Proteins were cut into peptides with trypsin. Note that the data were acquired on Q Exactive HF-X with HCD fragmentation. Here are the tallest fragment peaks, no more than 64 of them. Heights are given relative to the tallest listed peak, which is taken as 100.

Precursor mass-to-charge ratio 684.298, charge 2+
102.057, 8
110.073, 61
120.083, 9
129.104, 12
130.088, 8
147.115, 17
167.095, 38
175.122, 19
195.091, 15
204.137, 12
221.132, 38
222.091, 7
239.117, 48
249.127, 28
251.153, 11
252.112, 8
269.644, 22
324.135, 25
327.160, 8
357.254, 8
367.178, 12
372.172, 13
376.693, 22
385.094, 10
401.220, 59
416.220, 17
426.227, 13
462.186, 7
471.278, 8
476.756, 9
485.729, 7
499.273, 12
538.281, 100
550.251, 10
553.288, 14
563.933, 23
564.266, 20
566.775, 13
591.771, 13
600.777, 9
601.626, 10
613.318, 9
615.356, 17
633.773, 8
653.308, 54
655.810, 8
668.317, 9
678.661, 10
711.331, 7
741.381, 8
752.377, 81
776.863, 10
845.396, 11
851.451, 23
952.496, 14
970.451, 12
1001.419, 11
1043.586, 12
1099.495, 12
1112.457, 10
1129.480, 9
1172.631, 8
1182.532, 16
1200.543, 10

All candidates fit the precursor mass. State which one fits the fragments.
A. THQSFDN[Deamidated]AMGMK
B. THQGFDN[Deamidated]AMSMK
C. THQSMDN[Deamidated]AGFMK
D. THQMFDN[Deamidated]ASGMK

Answer: C

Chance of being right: 0.98
Labelled peaks: 110.073 (immonium H), 120.083 (immonium F), 129.104 (y1-H2O), 130.088 (y1-NH3), 147.115 (y1), 239.117 (b2), 367.178 (b3), 553.288 (y5), 633.773 (y11++), 668.317 (y6), 1001.419 (y9), 1112.457 (y10-NH3), 1129.480 (y10)